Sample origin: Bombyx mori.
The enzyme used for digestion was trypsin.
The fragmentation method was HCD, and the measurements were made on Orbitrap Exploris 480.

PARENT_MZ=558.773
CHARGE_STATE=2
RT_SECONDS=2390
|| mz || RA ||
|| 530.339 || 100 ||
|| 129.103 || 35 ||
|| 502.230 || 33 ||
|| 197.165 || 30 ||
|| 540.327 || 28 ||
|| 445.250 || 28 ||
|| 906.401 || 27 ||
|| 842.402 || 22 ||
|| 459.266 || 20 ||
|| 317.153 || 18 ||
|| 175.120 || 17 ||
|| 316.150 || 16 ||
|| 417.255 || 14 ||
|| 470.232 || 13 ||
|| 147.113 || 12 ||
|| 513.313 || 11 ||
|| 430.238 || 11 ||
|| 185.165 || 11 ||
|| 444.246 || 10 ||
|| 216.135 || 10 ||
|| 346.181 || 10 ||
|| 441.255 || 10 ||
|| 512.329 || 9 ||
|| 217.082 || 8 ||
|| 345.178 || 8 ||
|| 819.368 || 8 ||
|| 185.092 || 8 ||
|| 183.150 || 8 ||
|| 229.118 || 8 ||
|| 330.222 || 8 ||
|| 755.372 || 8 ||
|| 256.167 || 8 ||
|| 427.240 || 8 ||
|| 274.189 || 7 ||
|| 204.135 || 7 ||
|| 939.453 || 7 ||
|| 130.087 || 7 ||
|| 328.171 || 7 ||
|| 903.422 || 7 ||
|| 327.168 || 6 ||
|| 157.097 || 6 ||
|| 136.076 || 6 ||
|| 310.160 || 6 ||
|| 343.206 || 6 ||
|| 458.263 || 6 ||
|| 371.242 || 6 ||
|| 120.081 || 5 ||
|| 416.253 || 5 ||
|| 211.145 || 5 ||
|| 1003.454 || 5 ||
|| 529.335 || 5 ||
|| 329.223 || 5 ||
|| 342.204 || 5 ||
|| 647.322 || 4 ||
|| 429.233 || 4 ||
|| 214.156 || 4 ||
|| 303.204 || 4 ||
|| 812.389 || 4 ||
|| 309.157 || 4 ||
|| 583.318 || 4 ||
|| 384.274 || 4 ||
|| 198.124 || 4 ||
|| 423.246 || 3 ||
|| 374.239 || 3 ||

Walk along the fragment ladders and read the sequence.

Precursor neutral mass is 1115.531 Da (m/z 558.773, charge state 2+).

y ions, from the C-terminus, starting at water plus a proton (19.018):
y1 175.120: +156.102 = R
y2 274.189: +99.069 = V
y3 371.242: +97.053 = P
y5 647.322: +276.080 = maybe E + M(+15.99); order not shown
y7 819.368: +172.046 = maybe D + G; order not shown
y8 906.401: +87.033 = S
y9 1003.454: +97.053 = P
From the last y ion to the whole peptide (MH+): 113.08 = L/I

Here is the b series, read from the N-terminus and starting from a proton (1.007):
b2 211.145: +210.138 = maybe L/I + P; order not shown
b ion 470.232: +259.087 = maybe C(+57.02) + V, or M + Q; order not shown

The steps fix LPS<gap 172.046><gap 276.080>PVR, where a mass stands for residues that they leave open. Leu and Ile weigh the same, so both are written L.

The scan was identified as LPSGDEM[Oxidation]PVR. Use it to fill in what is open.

- GD: calculated 172.048, observed 172.046
- EM[Oxidation]: calculated 276.078, observed 276.080
Whole peptide: calculated 1115.528 Da, measured 1115.531.

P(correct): 99%
Identified fragments: y1 175.120 | a2 183.150 | b2 211.145 | y2 274.189 | y3 371.242 | b5 470.232 | y9++ 502.230 | y5-CH4SO 583.318 | y5 647.322 | y7-CH4SO 755.372 | y7 819.368 | y8-CH4SO 842.402 | y8 906.401 | y9-CH4SO 939.453 | y9 1003.454